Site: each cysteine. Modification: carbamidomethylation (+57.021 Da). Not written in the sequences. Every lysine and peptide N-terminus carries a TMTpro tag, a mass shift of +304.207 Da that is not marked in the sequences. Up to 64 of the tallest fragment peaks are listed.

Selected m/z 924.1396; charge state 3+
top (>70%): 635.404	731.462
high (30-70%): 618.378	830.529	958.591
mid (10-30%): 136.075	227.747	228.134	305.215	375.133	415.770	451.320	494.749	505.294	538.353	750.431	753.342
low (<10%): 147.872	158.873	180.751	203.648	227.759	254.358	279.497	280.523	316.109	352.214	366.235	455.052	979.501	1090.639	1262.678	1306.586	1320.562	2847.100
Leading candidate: AELLVQMDGVGGTSENDDPSK
Probability correct: 99%
Molecular formula: C104[13C]14H194N26[15N]4O43S | Protein: Katanin p60 ATPase-containing subunit A1 (KATNA1, O75449) | Protein positions: 331-351 | Organism: Homo sapiens
Interpreted peaks:
mz,ion
451.320,y1
538.353,y2
635.404,y3
750.431,y4
979.501,y6
505.294,b2
618.378,b3
731.462,b4
830.529,b5
958.591,b6
228.134,int VQ
375.133,int QMD
305.215,tag ion

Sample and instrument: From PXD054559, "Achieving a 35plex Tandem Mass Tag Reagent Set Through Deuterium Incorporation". The biological source of the sample is Homo sapiens. Sample details: material: cells. Peptides were generated by digestion with trypsin. Fragmented by HCD.